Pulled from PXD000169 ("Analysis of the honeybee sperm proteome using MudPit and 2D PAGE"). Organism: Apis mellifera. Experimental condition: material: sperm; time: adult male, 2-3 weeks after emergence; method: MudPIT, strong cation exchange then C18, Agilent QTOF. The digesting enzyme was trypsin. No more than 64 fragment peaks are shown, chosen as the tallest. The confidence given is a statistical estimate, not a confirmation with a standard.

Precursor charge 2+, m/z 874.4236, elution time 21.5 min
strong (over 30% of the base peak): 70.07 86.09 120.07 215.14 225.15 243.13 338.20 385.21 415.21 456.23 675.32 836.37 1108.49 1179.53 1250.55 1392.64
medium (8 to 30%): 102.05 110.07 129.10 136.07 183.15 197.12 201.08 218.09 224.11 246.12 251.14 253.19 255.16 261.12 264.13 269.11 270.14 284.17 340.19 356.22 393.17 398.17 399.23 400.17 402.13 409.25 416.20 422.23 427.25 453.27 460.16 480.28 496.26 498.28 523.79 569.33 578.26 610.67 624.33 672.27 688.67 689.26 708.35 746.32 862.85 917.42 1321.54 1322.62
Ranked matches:
1. ELLAAAAGNFDPYHMK (confidence 99%)
Molecular formula: C79H118N20O23S; Precursor mass error: -4.2 ppm; Share of listed intensity explained: 48%; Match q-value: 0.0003; Protein: Cytochrome c oxidase subunit 5B, mitochondrial (552610, A0A7M7R8Y5); Precursor neutral mass: 1746.833 Da; Order not shown by the fragments: E1-L2, G8-D11, H14-K16
Peak identities: 70.07 = P immonium | 86.09 = L/I immonium | 102.05 = a1 | 110.07 = H immonium | 129.10 = y1-18 | 215.14 = a2 | 243.13 = b2 | 261.12 = y2-17 | 269.11 = int HM | 338.20 = b3-18 | 356.22 = b3 | 409.25 = b4-18 | 415.21 = y3 | 427.25 = b4 | 480.28 = b5-18 | 498.28 = b5 | 569.33 = b6 | 578.26 = y4 | 675.32 = y5 | 1108.49 = y9 | 1179.53 = y10 | 1250.55 = y11 | 1392.64 = y13